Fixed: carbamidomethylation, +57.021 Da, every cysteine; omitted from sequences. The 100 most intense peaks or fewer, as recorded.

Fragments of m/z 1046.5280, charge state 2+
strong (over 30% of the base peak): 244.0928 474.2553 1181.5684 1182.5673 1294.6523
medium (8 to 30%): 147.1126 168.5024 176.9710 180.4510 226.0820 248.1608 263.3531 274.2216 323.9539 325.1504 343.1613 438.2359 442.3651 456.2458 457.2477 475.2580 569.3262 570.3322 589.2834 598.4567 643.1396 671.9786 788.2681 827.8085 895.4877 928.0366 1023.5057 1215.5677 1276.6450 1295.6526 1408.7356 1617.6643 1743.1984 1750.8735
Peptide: ENVPSGTLIGTYTAVDPETK (good, 90%)
Modified residues: none
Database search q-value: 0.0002
From protein: Desmocollin 1 (dsc2l, A0A8P4KHM2)
Protein positions: 463-482
Species: Dicentrarchus labrax
Precursor neutral mass: 2091.041 Da
Ion assignments:
* 147.1126 = y1
* 226.0820 = b2-H2O
* 244.0928 = b2
* 248.1608 = y2
* 325.1504 = b3-H2O
* 343.1613 = b3
* 456.2458 = y4-H2O
* 457.2477 = y4-H2O 13C
* 474.2553 = y4
* 475.2580 = y4 13C
* 569.3262 = internal-PSGTLI
* 589.2834 = y5
* 1023.5057 = y9
* 1181.5684 = y11
* 1182.5673 = y11 13C
* 1276.6450 = y12-H2O
* 1294.6523 = y12
* 1295.6526 = y12 13C

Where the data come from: The biological material was derived from Dicentrarchus labrax. Experimental condition: material: liver; time: 85 days of feeding. Proteolytic enzyme: trypsin. The data come from Q Exactive.